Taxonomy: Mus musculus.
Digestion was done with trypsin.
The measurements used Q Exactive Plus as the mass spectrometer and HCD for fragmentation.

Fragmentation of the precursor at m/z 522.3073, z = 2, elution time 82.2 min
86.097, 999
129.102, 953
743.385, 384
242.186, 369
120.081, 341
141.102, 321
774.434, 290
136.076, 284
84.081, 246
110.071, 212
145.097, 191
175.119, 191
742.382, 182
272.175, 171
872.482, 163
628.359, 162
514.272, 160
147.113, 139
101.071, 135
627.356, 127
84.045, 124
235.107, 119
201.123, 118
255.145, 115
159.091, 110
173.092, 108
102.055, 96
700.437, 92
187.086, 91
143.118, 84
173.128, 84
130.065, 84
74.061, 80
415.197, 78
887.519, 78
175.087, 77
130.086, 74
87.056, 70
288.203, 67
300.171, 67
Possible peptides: {"[Carbamidomethyl]-VLGLQDTIK": "uncertain, 40%"}
Observed mass: 1042.600 Da
Peak assignments:
* 74.061 = Imm-T
* 84.045 = Imm-Q-17
* 84.081 = Imm-K-17
* 86.097 = Imm-L/I
* 101.071 = Imm-Q
* 129.102 = a1
* 130.086 = y1-17
* 147.113 = y1
* 242.186 = a2
* 774.434 = y7
* 887.519 = y8